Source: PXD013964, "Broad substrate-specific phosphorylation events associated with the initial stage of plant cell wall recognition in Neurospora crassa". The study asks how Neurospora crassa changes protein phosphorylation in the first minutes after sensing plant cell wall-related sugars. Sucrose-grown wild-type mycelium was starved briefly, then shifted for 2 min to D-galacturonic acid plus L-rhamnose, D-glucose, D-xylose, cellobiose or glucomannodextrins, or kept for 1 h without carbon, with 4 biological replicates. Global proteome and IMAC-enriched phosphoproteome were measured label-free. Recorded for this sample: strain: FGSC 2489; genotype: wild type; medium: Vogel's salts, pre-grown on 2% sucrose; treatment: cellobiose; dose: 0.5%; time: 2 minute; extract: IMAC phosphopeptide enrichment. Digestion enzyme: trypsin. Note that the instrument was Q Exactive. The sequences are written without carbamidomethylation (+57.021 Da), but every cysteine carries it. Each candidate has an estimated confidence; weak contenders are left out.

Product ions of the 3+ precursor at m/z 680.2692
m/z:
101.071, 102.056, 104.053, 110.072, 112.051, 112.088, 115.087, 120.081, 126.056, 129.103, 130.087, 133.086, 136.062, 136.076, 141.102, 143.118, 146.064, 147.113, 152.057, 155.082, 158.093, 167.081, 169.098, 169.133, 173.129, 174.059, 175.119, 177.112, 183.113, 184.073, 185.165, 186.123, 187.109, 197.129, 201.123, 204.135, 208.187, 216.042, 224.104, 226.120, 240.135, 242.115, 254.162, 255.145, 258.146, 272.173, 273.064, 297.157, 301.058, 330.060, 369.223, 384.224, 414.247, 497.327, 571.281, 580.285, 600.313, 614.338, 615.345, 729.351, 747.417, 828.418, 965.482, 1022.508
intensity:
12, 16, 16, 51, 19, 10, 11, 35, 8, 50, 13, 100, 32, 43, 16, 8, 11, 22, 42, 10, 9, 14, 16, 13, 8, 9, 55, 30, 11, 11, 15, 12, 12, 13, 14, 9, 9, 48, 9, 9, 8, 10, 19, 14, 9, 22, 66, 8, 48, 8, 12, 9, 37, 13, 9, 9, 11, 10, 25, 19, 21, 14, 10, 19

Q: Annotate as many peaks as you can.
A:
y1: 175.119
y2: 272.173
y4: 414.247
y6: 600.313
y7: 729.351
y8: 828.418
y9: 965.482
y10: 1022.508
y11^2+: 580.285
b2: 301.058
y1-17: 158.093
y2-18: 254.162
y2-17: 255.145
y11-18^2+: 571.281
a2: 273.064
int(AAP): 240.135
imm(E): 102.056
imm(H): 110.072
imm(R-17): 112.088
imm(Y): 136.076
imm(Y(ph)): 216.042

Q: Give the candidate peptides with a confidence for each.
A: GY(ph)YDDDAHGHVEADAAPR
Confidence: 0.95
Next best: none

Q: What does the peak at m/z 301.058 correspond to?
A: The peak at m/z 301.058 belongs to b2, i.e. the first 2 residues (GY), charge 1+.

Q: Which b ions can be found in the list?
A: b2.

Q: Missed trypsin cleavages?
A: None.

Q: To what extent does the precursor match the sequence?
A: The calculated value is m/z 680.2691, and the resulting error is +0.2 ppm.